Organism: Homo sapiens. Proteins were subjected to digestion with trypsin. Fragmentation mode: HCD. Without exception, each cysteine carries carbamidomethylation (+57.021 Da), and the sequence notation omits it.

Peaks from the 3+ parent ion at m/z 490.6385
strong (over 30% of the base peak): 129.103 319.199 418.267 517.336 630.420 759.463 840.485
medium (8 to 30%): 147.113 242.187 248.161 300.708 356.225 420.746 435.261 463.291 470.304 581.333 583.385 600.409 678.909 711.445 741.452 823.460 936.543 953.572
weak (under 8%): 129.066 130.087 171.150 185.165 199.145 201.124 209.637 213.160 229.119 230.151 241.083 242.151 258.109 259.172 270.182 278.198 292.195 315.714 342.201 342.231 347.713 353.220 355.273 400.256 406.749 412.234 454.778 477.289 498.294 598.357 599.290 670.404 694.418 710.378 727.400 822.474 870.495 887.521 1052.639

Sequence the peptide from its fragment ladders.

Taking the precursor at m/z 490.6385 with its charge of 3+, we get a neutral mass of 1468.894 Da.

With water plus a proton (19.018) as the starting point, the y ladder from the C-terminus reads:
y1 147.113: +128.095 = K
y2 248.161: +101.048 = T
y3 319.199: +71.038 = A
y4 418.267: +99.068 = V
y5 517.336: +99.069 = V
y6 630.420: +113.084 = L/I
y7 759.463: +129.043 = E
y8 887.521: +128.058 = Q
How far from the last y ion to MH+? 582.38 = an unresolved gap

b ladder, read from the N-terminal end, beginning with a proton (1.007):
b2 242.187: +241.180 = maybe K + L/I; order not shown
b3 355.273: +113.086 = L/I
b5 583.385: +228.112 = maybe D + L/I, or E + V, or M + P; order not shown
b6 711.445: +128.060 = Q
b7 840.485: +129.040 = E
b8 953.572: +113.087 = L/I
b9 1052.639: +99.067 = V

From these steps alone: (241.180 Da)L(228.112 Da)QELVVATK. L = Leu or Ile.

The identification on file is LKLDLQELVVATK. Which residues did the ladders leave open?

241.180 Da is LK, whose residues add up to 241.179.
228.112 Da is DL, whose residues add up to 228.111.
Its calculated mass is 1468.886 Da, and the precursor gives 1468.894.

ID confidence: secure, 99%
Assigned peaks:
129.10 → y1-H2O
130.09 → y1-NH3
147.11 → y1
171.15 → internal-VV-CO
185.17 → internal-LV-CO
199.15 → internal-VV
201.12 → y4-NH3^2
209.64 → y4^2
213.16 → internal-LV
229.12 → internal-LD
230.15 → y2-H2O
242.15 → internal-LQ
242.19 → b2
248.16 → y2
258.11 → internal-QE
259.17 → y5^2
270.18 → internal-VVA
292.20 → b5^2
315.71 → y6^2
319.20 → y3
342.20 → internal-LDL
347.71 → b6-NH3^2
355.27 → b3
356.23 → b6^2
400.26 → y4-H2O
412.23 → b7-NH3^2
418.27 → y4
420.75 → b7^2
435.26 → y8-H2O^2
477.29 → b8^2
517.34 → y5
583.39 → b5
630.42 → y6
678.91 → y12^2
694.42 → b6-NH3
711.45 → b6
741.45 → y7-H2O
759.46 → y7
822.47 → b7-H2O
823.46 → b7-NH3
840.49 → b7
870.50 → y8-NH3
887.52 → y8
936.54 → b8-NH3
953.57 → b8
1052.64 → b9